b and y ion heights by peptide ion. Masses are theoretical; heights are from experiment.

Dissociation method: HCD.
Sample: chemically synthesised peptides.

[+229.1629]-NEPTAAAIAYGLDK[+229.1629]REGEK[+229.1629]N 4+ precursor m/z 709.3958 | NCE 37
<peaks>
133.061	4 "y1"
344.213	13 "b1"
440.266	100 "y7+++"
473.256	46 "b2"
478.609	2 "y8+++"
481.267	3 "y6++"
490.319	6 "y2"
516.303	2 "y9+++"
535.310	3 "y10+++"
570.308	2 "b3"
589.665	8 "y11+++"
613.344	12 "y12+++"
619.361	1 "y3"
651.039	11 "y13+++"
659.896	32 "y7++"
671.356	17 "b4"
674.718	7 "y14+++"
676.383	8 "y4"
677.386	3 "b15+++"
698.397	9 "y15+++"
717.409	4 "y8++"
720.400	1 "b16+++"
722.076	2 "y16+++"
742.393	31 "b5"
755.758	1 "y17+++"
773.951	2 "y9++"
782.422	5 "b18+++"
788.109	9 "y18+++"
802.462	19 "y10++"
805.425	4 "y5"
813.430	27 "b6"
831.123	2 "y19+++"
883.994	20 "y11++"
884.468	60 "b7"
919.512	30 "y12++"
976.054	11 "y13++"
997.552	5 "b8"
1011.573	7 "y14++"
1047.091	4 "y15++"
1068.589	4 "b9"
1082.610	2 "y16++"
1133.134	1 "y17++"
1181.660	2 "y18++"
</peaks>

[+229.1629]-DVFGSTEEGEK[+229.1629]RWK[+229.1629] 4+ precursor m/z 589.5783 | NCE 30
<peaks>
345.197	37 "b1"
359.243	100 "y4+++"
359.732	8 "y3++"
376.276	46 "y1"
421.264	62 "y6+++"
444.266	31 "b2"
464.278	59 "y7+++"
538.361	5 "y4++"
540.975	9 "y9+++"
562.355	17 "y2"
569.986	7 "y10+++"
591.334	28 "b3"
598.653	12 "b12+++"
631.393	10 "y6++"
638.016	11 "y12+++"
648.355	20 "b4"
671.039	7 "y13+++"
735.387	38 "b5"
760.435	8 "y8++"
836.435	7 "b6"
882.986	9 "y11++"
965.478	16 "b7"
1094.520	7 "b8"
</peaks>

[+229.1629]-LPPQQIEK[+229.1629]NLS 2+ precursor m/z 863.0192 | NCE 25
<peaks>
343.254	52 "b1"
440.307	3 "b2"
643.369	1 "y9++"
665.418	1 "b4"
690.435	3 "y4"
691.896	100 "y10++"
696.934	3 "b8++"
753.956	4 "b9++"
810.498	12 "b10++"
819.477	3 "y5"
906.561	1 "b6"
932.561	1 "y6"
1035.604	1 "b7"
1060.620	1 "y7"
1285.731	2 "y9"
1382.784	30 "y10"
</peaks>